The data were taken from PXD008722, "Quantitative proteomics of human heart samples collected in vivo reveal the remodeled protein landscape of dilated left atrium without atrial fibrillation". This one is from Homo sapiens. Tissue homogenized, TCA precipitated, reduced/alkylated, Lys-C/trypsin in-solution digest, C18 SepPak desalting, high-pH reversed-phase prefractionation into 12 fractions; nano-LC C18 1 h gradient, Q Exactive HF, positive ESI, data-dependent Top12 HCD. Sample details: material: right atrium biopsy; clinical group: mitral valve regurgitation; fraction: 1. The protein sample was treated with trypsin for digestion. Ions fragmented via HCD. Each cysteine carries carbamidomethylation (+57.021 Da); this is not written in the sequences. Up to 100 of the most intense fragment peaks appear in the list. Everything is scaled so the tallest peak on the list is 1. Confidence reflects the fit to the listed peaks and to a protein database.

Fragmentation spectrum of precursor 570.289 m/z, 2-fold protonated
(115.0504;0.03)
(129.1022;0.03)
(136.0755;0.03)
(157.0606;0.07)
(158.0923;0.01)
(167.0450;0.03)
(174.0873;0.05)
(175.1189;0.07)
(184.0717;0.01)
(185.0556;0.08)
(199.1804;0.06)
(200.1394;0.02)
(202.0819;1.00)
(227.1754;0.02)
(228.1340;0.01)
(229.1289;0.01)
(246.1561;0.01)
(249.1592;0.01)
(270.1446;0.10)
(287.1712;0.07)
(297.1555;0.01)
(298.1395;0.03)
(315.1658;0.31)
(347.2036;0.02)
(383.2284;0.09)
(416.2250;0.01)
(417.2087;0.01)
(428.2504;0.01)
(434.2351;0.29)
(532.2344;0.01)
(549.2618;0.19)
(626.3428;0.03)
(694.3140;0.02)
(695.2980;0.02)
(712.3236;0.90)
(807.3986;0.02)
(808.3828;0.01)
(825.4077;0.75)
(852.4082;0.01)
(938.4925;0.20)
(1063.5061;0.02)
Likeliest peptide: SNIIYDSTAR, probability 99%
Modifications: none
Molecular formula: C48H78N14O18
Theoretical neutral mass: 1138.5619 Da
Matched intensity: 91%
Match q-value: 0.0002
Protein match: Bone morphogenetic protein 10 (BMP10, O95393)
Neutral mass: 1138.563 Da
Residues the ladder does not order: S1-N2
Identified fragments:
* 136.08 = immonium Y
* 158.09 = y1-NH3
* 174.09 = a2
* 175.12 = y1
* 184.07 = b2-H2O
* 185.06 = b2-NH3
* 199.18 = int(II-CO)
* 200.14 = int(NI-CO)
* 202.08 = b2
* 227.18 = int(II)
* 228.13 = int(NI)
* 229.13 = y2-NH3
* 246.16 = y2
* 287.17 = a3
* 297.16 = b3-H2O
* 298.14 = b3-NH3
* 315.17 = b3
* 347.20 = y3
* 416.23 = y4-H2O
* 417.21 = y4-NH3
* 428.25 = b4
* 434.24 = y4
* 532.23 = y5-NH3
* 549.26 = y5
* 694.31 = y6-H2O
* 695.30 = y6-NH3
* 712.32 = y6
* 807.40 = y7-H2O
* 808.38 = y7-NH3
* 825.41 = y7
* 938.49 = y8